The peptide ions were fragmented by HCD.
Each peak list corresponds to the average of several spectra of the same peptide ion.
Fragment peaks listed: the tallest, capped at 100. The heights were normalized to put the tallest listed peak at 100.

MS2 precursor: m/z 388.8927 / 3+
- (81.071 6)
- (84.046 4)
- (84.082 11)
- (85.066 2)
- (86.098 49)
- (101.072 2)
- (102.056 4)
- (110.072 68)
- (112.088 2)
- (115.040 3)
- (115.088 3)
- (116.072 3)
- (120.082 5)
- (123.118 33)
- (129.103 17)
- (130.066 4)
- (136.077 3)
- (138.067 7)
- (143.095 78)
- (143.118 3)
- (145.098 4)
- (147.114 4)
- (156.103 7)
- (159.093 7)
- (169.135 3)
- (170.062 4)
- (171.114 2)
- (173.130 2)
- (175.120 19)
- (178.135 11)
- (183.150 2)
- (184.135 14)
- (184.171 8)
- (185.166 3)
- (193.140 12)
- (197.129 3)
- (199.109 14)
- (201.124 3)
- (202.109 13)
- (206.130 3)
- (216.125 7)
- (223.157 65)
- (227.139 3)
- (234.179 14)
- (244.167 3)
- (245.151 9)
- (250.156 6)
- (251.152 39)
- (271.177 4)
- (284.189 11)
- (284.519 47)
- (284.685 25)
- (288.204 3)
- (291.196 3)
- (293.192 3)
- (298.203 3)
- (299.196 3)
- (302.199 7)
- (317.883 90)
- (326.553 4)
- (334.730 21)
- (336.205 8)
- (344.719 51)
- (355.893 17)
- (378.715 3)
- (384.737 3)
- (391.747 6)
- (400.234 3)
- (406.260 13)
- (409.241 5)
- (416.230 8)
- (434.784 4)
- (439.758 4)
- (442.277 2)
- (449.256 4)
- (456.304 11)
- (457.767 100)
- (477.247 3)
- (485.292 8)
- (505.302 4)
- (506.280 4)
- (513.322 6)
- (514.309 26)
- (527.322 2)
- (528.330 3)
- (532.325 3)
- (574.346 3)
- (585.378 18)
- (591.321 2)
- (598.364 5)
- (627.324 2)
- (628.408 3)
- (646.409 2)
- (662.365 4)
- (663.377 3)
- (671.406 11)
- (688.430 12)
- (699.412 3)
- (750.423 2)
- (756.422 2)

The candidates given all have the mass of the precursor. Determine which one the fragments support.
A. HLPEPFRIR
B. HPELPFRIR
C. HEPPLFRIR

A, peptide HLPEPFRIR. b and y ions matched: 9 for A, 6 for B and 3 for C.

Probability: 0.99
Marked peaks: 84.05: imm(E-H2O) | 86.10: imm(L/I) | 102.06: imm(E) | 110.07: imm(H) | 112.09: imm(R-NH3) | 120.08: imm(F) | 175.12: y1+ | 223.16: a2+ | 251.15: b2+ | 271.18: y2-NH3+ | 288.20: y2+ | 336.21: y5-NH3++ | 344.72: y5++ | 400.23: y6-H2O++ | 409.24: y6++ | 449.26: y7-NH3++ | 457.77: y7++ | 477.25: b4+ | 505.30: y8-H2O++ | 514.31: y8++ | 574.35: y4-NH3+ | 627.32: internal PEPFR | 671.41: y5-NH3+ | 688.43: y5+